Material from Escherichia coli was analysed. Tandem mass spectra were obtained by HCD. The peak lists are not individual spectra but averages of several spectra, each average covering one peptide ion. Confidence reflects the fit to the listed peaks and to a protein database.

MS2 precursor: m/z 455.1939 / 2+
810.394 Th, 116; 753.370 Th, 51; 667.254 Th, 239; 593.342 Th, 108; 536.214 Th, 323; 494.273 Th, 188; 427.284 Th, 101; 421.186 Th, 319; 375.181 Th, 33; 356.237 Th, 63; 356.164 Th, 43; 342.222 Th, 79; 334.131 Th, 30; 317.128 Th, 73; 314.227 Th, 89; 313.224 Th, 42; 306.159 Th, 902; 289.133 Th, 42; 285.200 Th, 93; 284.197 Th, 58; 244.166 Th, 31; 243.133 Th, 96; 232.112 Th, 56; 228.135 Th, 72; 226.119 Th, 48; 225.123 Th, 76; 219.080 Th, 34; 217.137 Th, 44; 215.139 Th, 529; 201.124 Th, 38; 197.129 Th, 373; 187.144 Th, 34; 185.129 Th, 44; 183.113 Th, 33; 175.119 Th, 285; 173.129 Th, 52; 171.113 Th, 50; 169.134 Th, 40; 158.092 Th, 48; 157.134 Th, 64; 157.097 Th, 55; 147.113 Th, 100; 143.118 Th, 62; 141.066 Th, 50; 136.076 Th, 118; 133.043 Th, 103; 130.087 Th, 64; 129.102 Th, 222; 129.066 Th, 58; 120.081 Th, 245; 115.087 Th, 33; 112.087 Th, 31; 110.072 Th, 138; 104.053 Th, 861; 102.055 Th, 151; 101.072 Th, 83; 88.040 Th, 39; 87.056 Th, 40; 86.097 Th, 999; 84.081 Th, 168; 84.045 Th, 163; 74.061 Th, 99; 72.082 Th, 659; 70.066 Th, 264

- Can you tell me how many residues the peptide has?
  Length: 7 residues.

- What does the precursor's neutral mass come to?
  The calculation (m/z − 1.00728) × 2 returns 908.373 Da.

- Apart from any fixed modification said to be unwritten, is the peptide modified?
  Yes. Reportable: deamidation on N5.

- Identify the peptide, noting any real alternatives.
  1. ELMDN[Deamidated]MR, 0.99

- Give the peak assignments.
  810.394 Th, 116 [n/a]; 753.370 Th, 51 [n/a]; 667.254 Th, 239 [y5]; 593.342 Th, 108 [n/a]; 536.214 Th, 323 [y4]; 494.273 Th, 188 [n/a]; 427.284 Th, 101 [n/a]; 421.186 Th, 319 [y3]; 375.181 Th, 33 [n/a]; 356.237 Th, 63 [n/a]; 356.164 Th, 43 [b3-H2O]; 342.222 Th, 79 [n/a]; 334.131 Th, 30 [y5²⁺]; 317.128 Th, 73 [n/a]; 314.227 Th, 89 [n/a]; 313.224 Th, 42 [n/a]; 306.159 Th, 902 [y2]; 289.133 Th, 42 [y2-NH3]; 285.200 Th, 93 [n/a]; 284.197 Th, 58 [n/a]; 244.166 Th, 31 [n/a]; 243.133 Th, 96 [b2]; 232.112 Th, 56 [n/a]; 228.135 Th, 72 [n/a]; 226.119 Th, 48 [n/a]; 225.123 Th, 76 [b2-H2O]; 219.080 Th, 34 [n/a]; 217.137 Th, 44 [n/a]; 215.139 Th, 529 [a2]; 201.124 Th, 38 [n/a]; 197.129 Th, 373 [n/a]; 187.144 Th, 34 [n/a]; 185.129 Th, 44 [n/a]; 183.113 Th, 33 [n/a]; 175.119 Th, 285 [y1]; 173.129 Th, 52 [n/a]; 171.113 Th, 50 [n/a]; 169.134 Th, 40 [n/a]; 158.092 Th, 48 [y1-NH3]; 157.134 Th, 64 [n/a]; 157.097 Th, 55 [n/a]; 147.113 Th, 100 [n/a]; 143.118 Th, 62 [n/a]; 141.066 Th, 50 [n/a]; 136.076 Th, 118 [n/a]; 133.043 Th, 103 [n/a]; 130.087 Th, 64 [n/a]; 129.102 Th, 222 [n/a]; 129.066 Th, 58 [n/a]; 120.081 Th, 245 [n/a]; 115.087 Th, 33 [n/a]; 112.087 Th, 31 [Imm-R-NH3]; 110.072 Th, 138 [n/a]; 104.053 Th, 861 [Imm-M]; 102.055 Th, 151 [a1]; 101.072 Th, 83 [n/a]; 88.040 Th, 39 [Imm-D]; 87.056 Th, 40 [n/a]; 86.097 Th, 999 [Imm-L/I]; 84.081 Th, 168 [n/a]; 84.045 Th, 163 [Imm-E-H2O]; 74.061 Th, 99 [n/a]; 72.082 Th, 659 [n/a]; 70.066 Th, 264 [n/a]